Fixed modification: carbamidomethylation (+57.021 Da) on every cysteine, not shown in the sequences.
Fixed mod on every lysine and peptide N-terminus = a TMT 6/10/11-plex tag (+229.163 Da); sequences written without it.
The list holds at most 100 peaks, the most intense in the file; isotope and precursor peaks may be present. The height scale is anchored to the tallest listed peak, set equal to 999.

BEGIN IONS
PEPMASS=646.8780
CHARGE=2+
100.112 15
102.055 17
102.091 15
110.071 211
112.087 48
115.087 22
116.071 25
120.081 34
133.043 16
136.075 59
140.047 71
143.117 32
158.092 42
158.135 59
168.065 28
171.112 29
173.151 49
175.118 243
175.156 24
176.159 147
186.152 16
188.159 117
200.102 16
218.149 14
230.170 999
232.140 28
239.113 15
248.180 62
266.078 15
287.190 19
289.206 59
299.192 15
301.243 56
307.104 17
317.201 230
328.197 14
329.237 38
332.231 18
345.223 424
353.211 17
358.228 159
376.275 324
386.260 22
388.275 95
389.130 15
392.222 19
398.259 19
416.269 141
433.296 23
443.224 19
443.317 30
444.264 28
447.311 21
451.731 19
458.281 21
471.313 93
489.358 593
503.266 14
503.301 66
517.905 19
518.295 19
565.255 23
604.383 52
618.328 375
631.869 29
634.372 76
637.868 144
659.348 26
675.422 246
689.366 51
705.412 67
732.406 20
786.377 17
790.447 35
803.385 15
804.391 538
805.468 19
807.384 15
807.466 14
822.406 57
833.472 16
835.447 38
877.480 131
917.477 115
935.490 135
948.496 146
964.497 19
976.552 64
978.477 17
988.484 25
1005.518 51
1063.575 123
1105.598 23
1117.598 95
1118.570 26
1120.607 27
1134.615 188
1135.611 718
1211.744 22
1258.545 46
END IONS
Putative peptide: SVSDADIK, probability 0.99
Modifications: only the fixed ones
Explained intensity: 48%
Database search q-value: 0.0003
From protein: Katanin p60 ATPase-containing subunit A1 (KATNA1, A7RMS0)
Taxon: Nematostella vectensis
Stretches of unproven order: none
Ions assigned: 230.170 = whole tag | 489.358 = y2 | 804.391 = b6 | 618.328 = b4 | 376.275 = y1 | 675.422 = y4 | 317.201 = b1 | 637.868 = prec-18(2+) | 416.269 = b2 | 877.480 = y6 | 917.477 = b7 | 388.275 = a2 | 503.301 = b3 | 976.552 = y7 | 289.206 = a1 | 604.383 = y3 | 689.366 = b5 | 790.447 = y5 | 398.259 = b2-18 | 786.377 = b6-18 | 389.130 = SDAD internal

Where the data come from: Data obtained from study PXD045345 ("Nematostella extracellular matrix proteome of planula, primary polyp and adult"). Organism(s): Nematostella vectensis. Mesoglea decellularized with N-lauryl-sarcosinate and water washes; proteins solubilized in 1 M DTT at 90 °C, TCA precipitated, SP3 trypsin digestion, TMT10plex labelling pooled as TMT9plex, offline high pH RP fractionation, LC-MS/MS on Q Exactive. Recorded for this sample: material: decellularized mesoglea (extracellular matrix). Protease for the digest: trypsin. Spectrometer: Q Exactive.